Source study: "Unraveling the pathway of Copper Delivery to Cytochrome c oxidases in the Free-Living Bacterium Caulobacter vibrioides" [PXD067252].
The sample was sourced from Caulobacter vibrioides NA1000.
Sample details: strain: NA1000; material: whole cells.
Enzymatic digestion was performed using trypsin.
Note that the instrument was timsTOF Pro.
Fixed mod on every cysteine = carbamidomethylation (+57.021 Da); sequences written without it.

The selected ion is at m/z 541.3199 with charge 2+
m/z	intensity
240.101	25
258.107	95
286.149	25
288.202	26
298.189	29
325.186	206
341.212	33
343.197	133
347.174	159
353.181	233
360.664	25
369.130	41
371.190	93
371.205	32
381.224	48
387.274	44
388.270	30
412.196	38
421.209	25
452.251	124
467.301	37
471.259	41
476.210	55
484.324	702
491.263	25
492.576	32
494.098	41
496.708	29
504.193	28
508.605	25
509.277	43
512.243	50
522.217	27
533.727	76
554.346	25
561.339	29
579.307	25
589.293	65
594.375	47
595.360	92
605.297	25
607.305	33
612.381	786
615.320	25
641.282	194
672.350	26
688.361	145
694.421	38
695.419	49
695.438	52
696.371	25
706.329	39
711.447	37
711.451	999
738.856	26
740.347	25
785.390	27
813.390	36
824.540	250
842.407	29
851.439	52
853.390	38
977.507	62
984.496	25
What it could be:
- EGAIVQPVLR	99%
Modifications: none | Molecular formula: C48H84N14O14 | Calculated monoisotopic mass: 1080.6291 Da | Backbone bonds with an ion: 6 of 9 | Protein match: Tetratricopeptide repeat family protein (CCNA_01396, A0A0H3C996) | Measured neutral mass: 1080.625 Da
Explained peaks:
240.101	25	b3-H2O
258.107	95	b3
286.149	25	unknown
288.202	26	y2
298.189	29	unknown
325.186	206	int VQP
341.212	33	unknown
343.197	133	a4
347.174	159	unknown
353.181	233	b4-H2O
360.664	25	unknown
369.130	41	unknown
371.190	93	b4
371.205	32	unknown
381.224	48	unknown
387.274	44	y3
388.270	30	unknown
412.196	38	unknown
421.209	25	unknown
452.251	124	b5-H2O
467.301	37	y4-NH3
471.259	41	unknown
476.210	55	unknown
484.324	702	y4
491.263	25	unknown
492.576	32	unknown
494.098	41	unknown
496.708	29	unknown
504.193	28	unknown
508.605	25	unknown
509.277	43	unknown
512.243	50	unknown
522.217	27	unknown
533.727	76	unknown
554.346	25	unknown
561.339	29	unknown
579.307	25	unknown
589.293	65	unknown
594.375	47	unknown
595.360	92	y5-NH3
605.297	25	unknown
607.305	33	unknown
612.381	786	y5
615.320	25	unknown
641.282	194	unknown
672.350	26	unknown
688.361	145	unknown
694.421	38	y6-NH3
695.419	49	unknown
695.438	52	unknown
696.371	25	unknown
706.329	39	unknown
711.447	37	unknown
711.451	999	y6
738.856	26	unknown
740.347	25	unknown
785.390	27	unknown
813.390	36	unknown
824.540	250	y7
842.407	29	unknown
851.439	52	unknown
853.390	38	unknown
977.507	62	unknown
984.496	25	unknown
Likely interfering peptide: MRHSEVTLDDKYVLEDGR [z=4] - 476.210 is y4, 512.243 is b4, 589.293 is y5, 641.282 is b5, 688.361 is y6, 740.347 is b6